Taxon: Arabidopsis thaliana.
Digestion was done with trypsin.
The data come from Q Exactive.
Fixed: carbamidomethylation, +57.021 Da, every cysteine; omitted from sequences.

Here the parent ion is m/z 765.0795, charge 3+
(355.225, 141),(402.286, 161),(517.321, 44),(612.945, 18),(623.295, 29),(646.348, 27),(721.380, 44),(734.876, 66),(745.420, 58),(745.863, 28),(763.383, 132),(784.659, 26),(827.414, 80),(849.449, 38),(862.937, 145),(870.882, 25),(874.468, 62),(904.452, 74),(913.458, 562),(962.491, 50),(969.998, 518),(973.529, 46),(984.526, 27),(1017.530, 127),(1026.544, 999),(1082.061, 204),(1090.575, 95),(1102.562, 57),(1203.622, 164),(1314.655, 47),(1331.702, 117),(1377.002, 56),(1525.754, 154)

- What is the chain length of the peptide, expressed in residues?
  20 amino acid residues.

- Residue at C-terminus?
  K, that is, lysine.

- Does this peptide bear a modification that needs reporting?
  No.

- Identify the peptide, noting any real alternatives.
  IQLITAQGHQTEVEVEDVRK
Assignment confidence: confident

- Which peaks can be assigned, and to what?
  y3: 402.286
y5: 646.348
y6: 745.420
y7: 874.468
y8: 973.529
y9: 1102.562
y10: 1203.622
y11: 1331.702
y12^2: 734.876
y13: 1525.754
y13^2: 763.383
y14^2: 827.414
y15^2: 862.937
y16^2: 913.458
y17^2: 969.998
y18^2: 1026.544
y19^2: 1090.575
y11-17: 1314.655
y16-18^2: 904.452
y18-18^2: 1017.530
y19-17^2: 1082.061